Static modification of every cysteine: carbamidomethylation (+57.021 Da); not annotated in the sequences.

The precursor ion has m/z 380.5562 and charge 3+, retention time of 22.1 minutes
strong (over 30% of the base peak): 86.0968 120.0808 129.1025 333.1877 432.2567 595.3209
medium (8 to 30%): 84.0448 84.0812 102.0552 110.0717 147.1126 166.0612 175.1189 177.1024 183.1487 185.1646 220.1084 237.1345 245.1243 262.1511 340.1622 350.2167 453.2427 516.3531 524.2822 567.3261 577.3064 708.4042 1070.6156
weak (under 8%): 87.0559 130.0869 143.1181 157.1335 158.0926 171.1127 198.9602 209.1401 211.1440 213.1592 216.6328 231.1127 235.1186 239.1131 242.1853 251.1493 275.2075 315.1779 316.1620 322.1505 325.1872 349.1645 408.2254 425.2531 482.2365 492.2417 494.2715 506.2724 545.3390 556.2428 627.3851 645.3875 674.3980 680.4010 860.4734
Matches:
1. TTHLAAIVASR [0.99]
Formula: C49H86N16O15
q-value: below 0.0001
Measured neutral mass: 1138.647 Da
Residues whose order the peaks leave open: T1-H3
Labelled peaks:
- 86.0968: immonium L/I
- 110.0717: immonium H
- 143.1181: int VA-CO
- 158.0926: y1-NH3
- 171.1127: int VA
- 175.1189: y1
- 185.1646: int IV-CO
- 213.1592: int IV
- 216.6328: y4(2+)
- 239.1131: int TH
- 245.1243: y2-NH3
- 251.1493: int HL
- 262.1511: y2
- 315.1779: y3-H2O
- 316.1620: y3-NH3
- 322.1505: b3-H2O
- 333.1877: y3
- 340.1622: b3
- 425.2531: a4
- 432.2567: y4
- 453.2427: b4
- 506.2724: b5-H2O
- 524.2822: b5
- 545.3390: y5
- 567.3261: a6
- 577.3064: b6-H2O
- 595.3209: b6
- 708.4042: b7

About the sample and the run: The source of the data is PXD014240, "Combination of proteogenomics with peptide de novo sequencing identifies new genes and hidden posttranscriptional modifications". Source species: Sordaria macrospora. Sample details: strain: R19027 (wild type); genotype: wild type; genome: PRJNA391581; material: mycelium; time: 7 days; medium: BMM liquid medium; method: trypsin digestion, pH 8. Proteins were proteolysed with trypsin.